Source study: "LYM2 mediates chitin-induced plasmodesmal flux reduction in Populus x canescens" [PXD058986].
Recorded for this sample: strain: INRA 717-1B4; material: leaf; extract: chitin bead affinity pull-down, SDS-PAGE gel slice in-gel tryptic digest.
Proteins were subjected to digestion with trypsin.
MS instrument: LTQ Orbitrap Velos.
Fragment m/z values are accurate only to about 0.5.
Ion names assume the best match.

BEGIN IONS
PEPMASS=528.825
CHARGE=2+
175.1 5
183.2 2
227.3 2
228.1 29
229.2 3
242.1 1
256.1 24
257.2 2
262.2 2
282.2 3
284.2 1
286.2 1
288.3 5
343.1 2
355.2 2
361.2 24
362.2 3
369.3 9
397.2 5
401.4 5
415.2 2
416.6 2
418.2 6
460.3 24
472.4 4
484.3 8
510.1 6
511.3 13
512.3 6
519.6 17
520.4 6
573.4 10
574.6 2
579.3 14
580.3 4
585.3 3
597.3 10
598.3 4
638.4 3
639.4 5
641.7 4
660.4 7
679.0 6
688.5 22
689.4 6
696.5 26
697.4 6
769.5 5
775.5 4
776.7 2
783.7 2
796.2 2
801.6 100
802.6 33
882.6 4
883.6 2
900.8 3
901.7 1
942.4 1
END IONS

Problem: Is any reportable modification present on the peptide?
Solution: Yes, the peptide is modified: carbamidomethylation on the N-terminus.

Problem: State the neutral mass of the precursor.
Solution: Neutral mass = 2 × (m/z − 1.00728) = 1055.635 Da.

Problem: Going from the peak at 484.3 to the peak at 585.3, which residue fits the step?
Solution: Difference 101.0, in line with threonine (T) (residue mass 101.0).

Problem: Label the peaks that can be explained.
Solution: 175.1 y1 | 288.3 y2 | 401.4 y3 | 472.4 y4 | 573.4 y5 | 688.5 y6 | 801.6 y7 | 256.1 b2 | 369.3 b3 | 484.3 b4 | 585.3 b5 | 769.5 b7 | 638.4 b6-H2O | 228.1 a2 | 574.6 y5 M+1 | 689.4 y6 M+1 | 802.6 y7 M+1

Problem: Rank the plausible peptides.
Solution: (+57.02)-VVLDTALIR, very likely, 85%